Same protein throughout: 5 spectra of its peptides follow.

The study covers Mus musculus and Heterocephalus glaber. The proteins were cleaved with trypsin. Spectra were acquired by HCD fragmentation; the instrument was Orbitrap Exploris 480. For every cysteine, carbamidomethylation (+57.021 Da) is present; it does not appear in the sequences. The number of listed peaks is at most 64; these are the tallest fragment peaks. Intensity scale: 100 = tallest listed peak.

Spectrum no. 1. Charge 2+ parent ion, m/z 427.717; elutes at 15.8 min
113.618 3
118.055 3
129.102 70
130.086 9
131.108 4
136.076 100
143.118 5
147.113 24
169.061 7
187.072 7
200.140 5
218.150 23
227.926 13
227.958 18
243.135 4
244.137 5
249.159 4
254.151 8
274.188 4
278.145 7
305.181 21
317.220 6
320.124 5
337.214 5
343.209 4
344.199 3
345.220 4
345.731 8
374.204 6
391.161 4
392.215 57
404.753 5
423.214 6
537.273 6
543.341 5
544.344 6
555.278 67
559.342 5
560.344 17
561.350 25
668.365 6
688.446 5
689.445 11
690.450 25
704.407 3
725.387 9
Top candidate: EGIYSSAK - 99%
Peak annotations: 136.076: imm(Y); 129.102: y1-H2O; 555.278: y5; 392.215: y4; 147.113: y1; 218.150: y2; 305.181: y3; 725.387: y7; 130.086: y1-NH3; 169.061: b2-H2O; 278.145: y5 2+; 187.072: b2; 537.273: y5-H2O; 374.204: y4-H2O; 668.365: y6; 200.140: y2-H2O

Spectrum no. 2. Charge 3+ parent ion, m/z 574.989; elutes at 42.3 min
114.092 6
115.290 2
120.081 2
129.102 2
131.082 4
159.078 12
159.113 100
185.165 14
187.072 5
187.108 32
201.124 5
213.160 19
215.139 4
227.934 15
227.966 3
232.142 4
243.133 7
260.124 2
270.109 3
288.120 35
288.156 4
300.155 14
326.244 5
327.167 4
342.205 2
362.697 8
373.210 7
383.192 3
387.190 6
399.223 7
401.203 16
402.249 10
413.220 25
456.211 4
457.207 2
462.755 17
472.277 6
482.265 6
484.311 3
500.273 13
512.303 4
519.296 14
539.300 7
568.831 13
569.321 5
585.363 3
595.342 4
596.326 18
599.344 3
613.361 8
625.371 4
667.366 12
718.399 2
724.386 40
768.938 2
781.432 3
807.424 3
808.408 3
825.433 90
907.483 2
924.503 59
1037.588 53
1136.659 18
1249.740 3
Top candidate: SVTGEIVLVTGAGHGIGR - 99%
Peak annotations: 159.113: a2; 825.433: y9; 924.503: y10; 1037.588: y11; 724.386: y8; 288.120: internal TGE; 187.108: b2; 413.220: y9 2+; 213.160: internal IV; 596.326: y6; 1136.659: y12; 462.755: y10 2+; 401.203: internal TGEI; 519.296: y11 2+; 300.155: internal GEI; 185.165: internal IV-CO; 568.831: y12 2+; 159.078: internal TG; 667.366: y7; 402.249: y4; 362.697: y8 2+; 243.133: internal EI; 539.300: y5; 399.223: internal GEIV; 387.190: internal VTGE; 326.244: internal IVL; 187.072: internal GE; 201.124: internal VT; 232.142: y2; 288.156: b3; 456.211: b5-H2O; 215.139: internal EI-CO; 327.167: b4-H2O; 625.371: y13 2+; 131.082: internal TG-CO; 270.109: internal TGE-H2O; 807.424: y9-H2O; 1249.740: y13; 808.408: y9-NH3; 342.205: internal EIV; 907.483: y10-NH3; 718.399: y15 2+

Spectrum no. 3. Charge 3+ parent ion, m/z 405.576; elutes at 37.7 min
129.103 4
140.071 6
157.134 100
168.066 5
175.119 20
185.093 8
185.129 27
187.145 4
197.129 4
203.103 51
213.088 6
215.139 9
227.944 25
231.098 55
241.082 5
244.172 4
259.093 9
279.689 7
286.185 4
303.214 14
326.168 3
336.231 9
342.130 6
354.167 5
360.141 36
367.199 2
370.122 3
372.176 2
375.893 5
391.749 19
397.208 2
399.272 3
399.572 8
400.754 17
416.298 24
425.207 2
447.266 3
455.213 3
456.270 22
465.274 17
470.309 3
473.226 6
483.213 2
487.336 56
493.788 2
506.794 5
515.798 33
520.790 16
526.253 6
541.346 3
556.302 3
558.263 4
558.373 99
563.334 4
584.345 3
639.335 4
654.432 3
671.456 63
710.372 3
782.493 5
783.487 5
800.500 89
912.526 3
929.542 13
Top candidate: ALTEELAALKR - 99%
Peak annotations: 157.134: a2; 558.373: y5; 800.500: y7; 671.456: y6; 487.336: y4; 231.098: internal TE; 203.103: internal TE-CO; 360.141: internal TEE; 515.798: y9 2+; 185.129: b2; 416.298: y3; 456.270: y8-H2O 2+; 175.119: y1; 391.749: y7-H2O 2+; 400.754: y7 2+; 465.274: y8 2+; 303.214: y2; 929.542: y8; 259.093: internal EE; 336.231: y6 2+; 215.139: internal LT; 399.572: precursor-H2O 3+; 279.689: y5 2+; 342.130: internal TEE-H2O; 473.226: internal LTEE; 213.088: internal TE-H2O; 526.253: b5-H2O; 241.082: internal EE-H2O; 506.794: y9-H2O 2+; 354.167: internal EEL-H2O; 782.493: y7-H2O; 244.172: y4 2+; 563.334: y10-H2O 2+; 639.335: b6-H2O; 286.185: y2-NH3; 187.145: internal LT-CO; 197.129: internal LT-H2O; 710.372: b7-H2O; 654.432: y6-NH3; 470.309: y4-NH3; 541.346: y5-NH3; 399.272: y3-NH3; 372.176: internal EEL; 397.208: b4-H2O

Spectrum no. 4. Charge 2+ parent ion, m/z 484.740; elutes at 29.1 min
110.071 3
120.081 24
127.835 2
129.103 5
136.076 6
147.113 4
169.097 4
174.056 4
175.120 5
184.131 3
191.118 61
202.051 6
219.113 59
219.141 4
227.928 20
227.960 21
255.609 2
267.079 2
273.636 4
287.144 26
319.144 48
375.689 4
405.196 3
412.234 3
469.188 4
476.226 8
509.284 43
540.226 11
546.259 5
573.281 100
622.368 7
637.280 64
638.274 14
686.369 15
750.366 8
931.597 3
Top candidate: AFLPAM(ox)M(ox)R - 99%
Peak annotations: 573.281: y5-CH4SO; 637.280: y5; 191.118: a2; 219.113: b2; 319.144: y5 2+; 287.144: y5-CH4SO 2+; 120.081: imm(F); 686.369: y6-CH4SO; 540.226: y4; 750.366: y6; 476.226: precursor-NH3 2+; 175.120: y1; 169.097: internal PA; 469.188: y3; 375.689: y6 2+; 405.196: y3-CH4SO

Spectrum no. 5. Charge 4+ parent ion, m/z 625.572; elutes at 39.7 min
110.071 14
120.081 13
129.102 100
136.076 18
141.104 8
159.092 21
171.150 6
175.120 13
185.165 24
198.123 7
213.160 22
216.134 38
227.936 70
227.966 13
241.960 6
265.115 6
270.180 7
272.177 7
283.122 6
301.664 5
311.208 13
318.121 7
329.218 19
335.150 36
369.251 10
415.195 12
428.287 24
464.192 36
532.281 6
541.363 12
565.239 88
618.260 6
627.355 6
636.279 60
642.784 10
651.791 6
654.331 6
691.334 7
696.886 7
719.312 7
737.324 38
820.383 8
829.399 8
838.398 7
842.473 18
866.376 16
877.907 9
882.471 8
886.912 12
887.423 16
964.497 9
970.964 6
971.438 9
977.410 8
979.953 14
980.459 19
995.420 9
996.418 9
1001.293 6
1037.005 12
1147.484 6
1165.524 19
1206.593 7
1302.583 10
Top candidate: SKLVLWDINKHGIEETATECR - 99%
Peak annotations: 565.239: y4; 636.279: y5; 737.324: y6; 216.134: b2; 464.192: y3; 335.150: y2; 185.165: internal LV-CO; 428.287: b4; 213.160: internal LV; 159.092: imm(W); 1165.524: y10; 329.218: b3; 980.459: y16 2+ isotope; 842.473: b7; 866.376: y7; 979.953: y16 2+; 110.071: imm(H); 311.208: b3-H2O; 175.120: y1; 541.363: b5; 415.195: internal LWD; 886.912: y15 2+; 1302.583: y11; 642.784: y11-H2O 2+; 877.907: y15-H2O 2+; 971.438: y16-NH3 2+; 996.418: y8 isotope; 995.420: y8; 820.383: y14-H2O 2+; 977.410: y8-H2O; 829.399: y14 2+; 318.121: y2-NH3; 719.312: y6-H2O; 691.334: y17 3+; 198.123: b2-H2O; 1147.484: y10-H2O; 283.122: y4 2+; 618.260: y5-H2O; 651.791: y11 2+; 970.964: y16-H2O 2+

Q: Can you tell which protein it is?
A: Estradiol 17-beta-dehydrogenase 11 (HSD17B11, G5BSU9, Heterocephalus glaber).

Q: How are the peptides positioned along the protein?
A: SVTGEIVLVTGAGHGIGR (33-50), SKLVLWDINKHGIEETATECR (61-81), EGIYSSAK (98-105), AFLPAMMR (154-161), ALTEELAALKR (198-208).

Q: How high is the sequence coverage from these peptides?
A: Out of 300 residues, 66; that is 22%.